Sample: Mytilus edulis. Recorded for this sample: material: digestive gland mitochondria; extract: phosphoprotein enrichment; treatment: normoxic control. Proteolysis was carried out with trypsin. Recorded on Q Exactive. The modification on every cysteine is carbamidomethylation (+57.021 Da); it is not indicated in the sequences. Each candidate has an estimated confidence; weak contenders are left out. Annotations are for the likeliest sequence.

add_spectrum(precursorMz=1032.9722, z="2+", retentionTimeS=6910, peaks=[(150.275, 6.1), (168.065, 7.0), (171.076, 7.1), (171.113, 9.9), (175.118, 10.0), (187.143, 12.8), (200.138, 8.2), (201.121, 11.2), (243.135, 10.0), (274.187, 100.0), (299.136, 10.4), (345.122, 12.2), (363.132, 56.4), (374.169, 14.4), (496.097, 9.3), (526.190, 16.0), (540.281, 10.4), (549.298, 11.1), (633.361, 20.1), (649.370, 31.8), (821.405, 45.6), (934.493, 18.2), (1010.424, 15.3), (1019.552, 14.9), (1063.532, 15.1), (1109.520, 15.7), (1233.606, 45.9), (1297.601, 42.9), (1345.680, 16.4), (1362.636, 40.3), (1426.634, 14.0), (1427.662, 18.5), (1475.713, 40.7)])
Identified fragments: 175.118 y1 | 274.187 y2 | 649.370 y5 | 821.405 y7 | 934.493 y8 | 1063.532 y9 | 1297.601 y11 | 1426.634 y12 | 363.132 b3 | 526.190 b4 | 1233.606 y11-64 | 1362.636 y12-64 | 171.076 b2-64 | 345.122 b3-18 | 171.113 internal IG | 243.135 internal LE
Suggested sequence: M(ox)SQYLESM(ox)EIGDFIDVR - strong, 90%
Formula: C88H137N21O32S2
Error: +5.7 ppm
Share of listed intensity explained: 66%
Protein: NADH-cytochrome b5 reductase (MEDL_24810, A0A8S3RX71)
Residues: 132-148
Observed mass: 2063.930 Da
Stretches of unproven order: M1-Q3, S7-M8, G11-D12, F13-D15